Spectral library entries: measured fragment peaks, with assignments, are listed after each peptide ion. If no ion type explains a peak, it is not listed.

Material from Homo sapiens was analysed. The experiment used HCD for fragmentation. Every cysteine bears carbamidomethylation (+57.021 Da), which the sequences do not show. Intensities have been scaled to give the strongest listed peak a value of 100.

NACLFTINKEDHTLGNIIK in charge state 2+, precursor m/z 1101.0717
110.071: 10 "imm(H)"
120.081: 22 "imm(F)"
129.102: 24 "y1-H2O"
130.086: 9 "y1-NH3"
133.043: 52 "imm(C(cam))"
147.113: 18 "y1"
158.092: 16 "a2"
186.087: 17 "b2"
246.127: 7 "internal-CL-CO"
260.197: 8 "y2"
274.122: 8 "internal-CL"
346.118: 100 "b3"
459.200: 38 "b4"
487.323: 6 "y4"
544.345: 22 "y5"
606.269: 20 "b5"
657.426: 8 "y6"
689.305: 8 "b6-H2O"
707.323: 6 "b6"
758.472: 18 "y7"
802.388: 6 "b7-H2O"
820.393: 9 "b7"
895.536: 25 "y8"
906.426: 7 "b16-NH3++"
914.932: 15 "b16++"
971.482: 9 "b17++"
1028.014: 6 "b18++"
1092.052: 10 "parent-H2O++"
1092.560: 33 "parent-NH3++"
1122.558: 7 "y10-NH3"
1139.598: 18 "y10"
1191.562: 8 "b10"
1306.598: 6 "b11"
1381.745: 33 "y12"
1595.846: 20 "y14"
1596.859: 26 "y14 M+1"
1742.925: 10 "y15"
Confidence: high, 99%

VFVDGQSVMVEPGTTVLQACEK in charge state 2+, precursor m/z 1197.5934
120.081: 14 "imm(F)"
129.103: 4 "y1-H2O"
147.113: 3 "y1"
186.088: 4 "internal-GQ"
219.149: 9 "a2"
247.144: 19 "b2"
272.123: 3 "internal-VDG"
301.114: 8 "internal-DGQ"
346.213: 3 "b3"
362.172: 4 "internal-FVD"
372.189: 4 "internal-GQSV"
436.185: 12 "y3"
461.239: 5 "b4"
507.223: 14 "y4"
618.259: 3 "y5-NH3"
635.283: 19 "y5"
646.321: 13 "b6"
715.339: 9 "b7-H2O"
733.351: 9 "b7"
748.367: 26 "y6"
814.411: 8 "b8-H2O"
815.402: 4 "b8-NH3"
832.420: 8 "b8"
847.435: 5 "y7"
945.443: 5 "b9-H2O"
948.479: 9 "y8"
963.464: 10 "b9"
1045.505: 3 "b10-NH3"
1049.525: 3 "y9"
1186.588: 3 "y11-NH3"
1203.606: 100 "y11"
1314.631: 15 "y12-H2O"
1332.647: 40 "y12"
1431.719: 21 "y13"
1562.760: 36 "y14"
1661.810: 10 "y15"
1748.854: 14 "y16"
Confidence: high, 99%

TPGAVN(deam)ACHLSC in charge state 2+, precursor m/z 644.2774
110.072: 71 "imm(H)"
133.043: 9 "imm(C(cam))"
155.082: 38 "internal-PG"
171.113: 51 "a2"
179.048: 39 "y1"
181.097: 15 "b2-H2O"
199.108: 37 "b2"
201.123: 45 "internal-LS"
226.119: 40 "internal-PGA"
251.149: 16 "internal-HL"
256.129: 42 "b3"
266.081: 52 "y2"
299.171: 28 "a4"
309.155: 14 "b4-H2O"
325.187: 24 "internal-PGAV"
327.166: 56 "b4"
379.164: 6 "y3"
398.239: 17 "a5"
408.224: 16 "b5-H2O"
426.236: 22 "b5"
440.215: 7 "internal-PGAVN(deam)"
446.192: 7 "b9-H2O++"
455.197: 40 "b9++"
484.161: 17 "internal-N(deam)ACH"
511.737: 7 "b10++"
516.224: 22 "y4"
541.265: 13 "b6"
546.249: 14 "b11-H2O++"
555.250: 24 "b11++"
584.743: 8 "y11-H2O++"
593.752: 88 "y11++"
635.274: 6 "parent-H2O++"
676.254: 24 "y5"
747.288: 32 "y6"
772.325: 16 "b8"
862.318: 100 "y7"
909.385: 25 "b9"
961.385: 48 "y8"
1032.416: 19 "y9"
1089.451: 44 "y10"
Confidence: high, 99%

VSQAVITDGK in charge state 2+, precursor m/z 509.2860
101.071: 51 "imm(Q)"
129.103: 31 "y1-H2O"
130.086: 15 "y1-NH3"
143.119: 5 "internal-AV-CO"
147.113: 23 "y1"
159.113: 37 "a2"
169.097: 4 "b2-H2O"
171.113: 9 "internal-AV"
186.124: 10 "y2-H2O"
187.107: 24 "b2"
187.144: 9 "internal-IT-CO"
204.134: 40 "y2"
215.139: 4 "internal-IT"
216.098: 31 "internal-SQ"
287.135: 20 "internal-SQA"
297.157: 20 "b3-H2O"
299.172: 9 "internal-QAV"
315.166: 4 "b3"
319.163: 24 "y3"
358.208: 5 "a4"
386.203: 23 "b4"
402.197: 5 "y4-H2O"
407.228: 26 "y8-H2O++"
420.209: 56 "y4"
451.233: 9 "y9-NH3++"
515.284: 4 "y5-H2O"
533.293: 61 "y5"
632.361: 52 "y6"
703.399: 100 "y7"
813.445: 4 "y8-H2O"
814.432: 24 "b8"
831.457: 31 "y8"
900.472: 9 "y9-H2O"
918.488: 48 "y9"
Confidence: high, 99%

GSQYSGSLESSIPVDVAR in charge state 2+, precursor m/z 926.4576
127.050: 4 "b2-H2O"
136.076: 7 "imm(Y)"
145.061: 6 "b2"
175.119: 15 "y1"
229.130: 4 "y2-NH3"
246.156: 12 "y2"
251.103: 5 "internal-YS"
255.109: 15 "b3-H2O"
264.134: 5 "internal-QY-CO"
273.119: 18 "b3"
292.129: 6 "internal-QY"
312.156: 7 "internal-PVD"
345.225: 35 "y3"
379.161: 5 "internal-SQY"
408.187: 8 "a4"
411.223: 5 "internal-PVDV"
418.169: 3 "b4-H2O"
436.182: 7 "b4"
460.252: 12 "y4"
482.260: 5 "internal-PVDVA"
505.200: 4 "b5-H2O"
506.187: 5 "b5-NH3"
559.321: 4 "y5"
639.345: 10 "y6-NH3"
656.373: 100 "y6"
762.338: 6 "b8-H2O"
769.456: 14 "y7"
856.488: 22 "y8"
909.392: 4 "b9"
943.521: 53 "y9"
1072.564: 54 "y10"
1185.649: 35 "y11"
1272.684: 21 "y12"
1329.701: 64 "y13"
1398.713: 9 "y14-H2O"
1416.734: 75 "y14"
1579.796: 19 "y15"
Confidence: high, 99%